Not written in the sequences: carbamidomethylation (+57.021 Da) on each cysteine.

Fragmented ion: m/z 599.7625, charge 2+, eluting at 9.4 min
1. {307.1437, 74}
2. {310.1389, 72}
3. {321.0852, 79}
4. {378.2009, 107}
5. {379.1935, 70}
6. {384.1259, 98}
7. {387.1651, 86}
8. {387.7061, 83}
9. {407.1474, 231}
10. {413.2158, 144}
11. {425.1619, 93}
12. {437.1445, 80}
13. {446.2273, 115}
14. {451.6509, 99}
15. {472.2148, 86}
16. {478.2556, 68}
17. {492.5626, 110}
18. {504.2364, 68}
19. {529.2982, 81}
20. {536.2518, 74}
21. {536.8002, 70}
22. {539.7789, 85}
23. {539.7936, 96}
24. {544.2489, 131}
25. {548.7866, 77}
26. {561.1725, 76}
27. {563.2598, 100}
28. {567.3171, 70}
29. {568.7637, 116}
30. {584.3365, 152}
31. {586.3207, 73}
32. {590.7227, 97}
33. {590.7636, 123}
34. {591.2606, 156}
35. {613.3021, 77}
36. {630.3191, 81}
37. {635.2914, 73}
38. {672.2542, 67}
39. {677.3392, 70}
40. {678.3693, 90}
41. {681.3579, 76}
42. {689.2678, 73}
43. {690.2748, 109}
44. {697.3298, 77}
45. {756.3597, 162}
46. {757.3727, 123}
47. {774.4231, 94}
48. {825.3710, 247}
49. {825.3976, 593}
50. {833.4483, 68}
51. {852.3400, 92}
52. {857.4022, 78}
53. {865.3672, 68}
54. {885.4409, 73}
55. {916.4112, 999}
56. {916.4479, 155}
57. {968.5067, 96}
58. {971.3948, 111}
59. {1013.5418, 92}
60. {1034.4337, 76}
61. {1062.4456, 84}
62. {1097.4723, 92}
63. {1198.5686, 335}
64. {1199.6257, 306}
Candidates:
1. GAVKGGNDGCYT, probability 0.55
Observed mass: 1197.510 Da
Fragment annotation: 971.3948 -> y9 | 756.3597 -> b9 | 916.4112 -> b10 | 1062.4456 -> b11-NH3 | 590.7636 -> prec-H2O++ | 591.2606 -> prec-H2O++ 13C

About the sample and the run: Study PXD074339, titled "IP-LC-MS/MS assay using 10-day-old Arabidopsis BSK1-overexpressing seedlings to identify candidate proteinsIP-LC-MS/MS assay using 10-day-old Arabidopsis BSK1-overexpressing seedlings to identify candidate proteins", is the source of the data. The specimen is from Arabidopsis thaliana. Experimental condition: material: seedlings; time: 10 days; extract: anti-GFP immunoprecipitation. The proteins had been digested by trypsin. Instrument: timsTOF Pro (fragmentation by CID).